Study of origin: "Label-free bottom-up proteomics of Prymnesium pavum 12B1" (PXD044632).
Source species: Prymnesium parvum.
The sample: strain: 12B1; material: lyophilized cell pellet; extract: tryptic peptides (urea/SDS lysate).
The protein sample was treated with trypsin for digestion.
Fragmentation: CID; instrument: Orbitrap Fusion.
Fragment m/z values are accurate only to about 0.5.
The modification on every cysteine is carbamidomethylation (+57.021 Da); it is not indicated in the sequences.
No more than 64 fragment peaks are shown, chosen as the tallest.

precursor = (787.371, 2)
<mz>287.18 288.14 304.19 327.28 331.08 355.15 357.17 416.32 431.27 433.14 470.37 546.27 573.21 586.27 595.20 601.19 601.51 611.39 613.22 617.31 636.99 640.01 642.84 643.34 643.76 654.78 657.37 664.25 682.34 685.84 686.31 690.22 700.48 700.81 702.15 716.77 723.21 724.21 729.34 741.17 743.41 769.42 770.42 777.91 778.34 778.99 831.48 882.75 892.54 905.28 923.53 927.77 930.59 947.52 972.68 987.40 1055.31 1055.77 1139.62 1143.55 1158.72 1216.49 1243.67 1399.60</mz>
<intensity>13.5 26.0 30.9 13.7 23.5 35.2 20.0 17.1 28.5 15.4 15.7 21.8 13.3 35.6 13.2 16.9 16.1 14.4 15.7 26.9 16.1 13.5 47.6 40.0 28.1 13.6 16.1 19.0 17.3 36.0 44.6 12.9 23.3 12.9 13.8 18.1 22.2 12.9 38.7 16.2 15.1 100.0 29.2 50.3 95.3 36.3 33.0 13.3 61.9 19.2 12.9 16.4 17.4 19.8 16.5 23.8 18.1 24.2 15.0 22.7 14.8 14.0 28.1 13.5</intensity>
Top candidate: VACSTYYQNAQLR 0.99
Molecular formula: C67H104N20O22S | Matched intensity: 26% | Neutral mass: 1572.727 Da | Order not fixed by the main ion series: V1-C3, S4-T5, N9-A10
Peak annotations:
ion	m/z
y2	288.14
b3	331.08
y3	416.32
y4-NH3	470.37
y5	601.19
b6-H2O	664.25
b6	682.34
y6	729.34
p-H2O^2+	778.34
y7	892.54
y8	1055.77
y9-NH3	1139.62
y10	1243.67
b12	1399.60